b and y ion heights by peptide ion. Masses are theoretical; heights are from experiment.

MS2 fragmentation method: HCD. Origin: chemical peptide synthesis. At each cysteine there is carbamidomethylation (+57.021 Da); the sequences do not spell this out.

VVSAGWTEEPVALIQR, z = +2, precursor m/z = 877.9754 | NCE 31
796.5040	999 [y7]
1155.6368	871 [y10]
1054.5891	569 [y9]
175.1190	448 [y1]
925.5466	392 [y8]
199.1441	324 [b2]
1398.7375	297 [y12]
303.1775	253 [y2]
1341.7162	249 [y11]
416.2616	212 [y3]
600.3828	207 [y5]
286.1761	196 [b3]
529.3456	142 [y4]
1556.8068	112 [y14]
357.2133	89 [b4]
600.3140	84 [b6]
414.2347	34 [b5]
959.4469	31 [b9]
699.4512	29 [y6]
1655.8751	22 [y15]
1469.7747	20 [y13]
1452.7733	15 [b14]
1056.4996	13 [b10]

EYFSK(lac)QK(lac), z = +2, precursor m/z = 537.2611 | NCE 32
219.1339	999 [y1]
347.1925	640 [y2]
293.1132	457 [b2]
547.3086	196 [y3]
634.3406	134 [y4]
440.1816	92 [b3]
727.3297	59 [b5]
781.4091	53 [y5]
527.2136	33 [b4]
855.3883	16 [b6]
364.1685	12 [b5++]
944.4724	2 [y6]

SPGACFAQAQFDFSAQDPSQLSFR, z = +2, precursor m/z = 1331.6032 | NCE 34
834.4468	999 [y7]
175.1190	116 [y1]
1382.6699	97 [y12]
313.1506	88 [b4]
949.4738	83 [y8]
409.2194	79 [y3]
1644.7653	67 [y14]
1843.8610	63 [y16]
1148.5695	56 [y10]
1235.6014	54 [y11]
473.1813	52 [b5]
620.2497	49 [b6]
522.3035	49 [y4]
185.0921	49 [b2]
691.2868	49 [b7]
1497.6969	43 [y13]
1772.8239	36 [y15]
242.1135	34 [b3]
819.3454	31 [b8]

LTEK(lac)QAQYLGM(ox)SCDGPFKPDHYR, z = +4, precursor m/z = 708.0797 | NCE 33
687.3209	999 [y5]
829.3791	706 [y20+++]
475.2412	634 [y3]
1116.5585	436 [y9]
871.4520	394 [b7]
672.3563	335 [b5]
558.7829	331 [y9++]
175.1190	245 [y1]
1034.5153	241 [b8]
743.3934	238 [b6]
544.2977	186 [b4]
815.4158	183 [y6]
841.8561	176 [y14++]
372.2003	165 [b6++]
1059.5370	155 [y8]
336.6818	112 [b5++]
215.1390	101 [b2]
616.2964	86 [y10++]
962.4843	84 [y7]
517.7613	80 [b8++]
338.1823	78 [y2]
1231.5854	75 [y10]
530.2722	70 [y8++]
436.2296	68 [b7++]
590.2681	60 [y4]
408.2116	30 [y6++]

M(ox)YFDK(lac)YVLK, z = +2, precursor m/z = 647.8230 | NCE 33
984.5400	999 [y7]
837.4716	645 [y6]
147.1128	411 [y1]
260.1969	390 [y2]
722.4447	311 [y5]
311.1060	289 [b2]
359.2653	226 [y3]
522.3286	211 [y4]
1147.6034	187 [y8]
458.1744	166 [b3]
773.3174	40 [b5]
936.3808	36 [b6]
573.2014	35 [b4]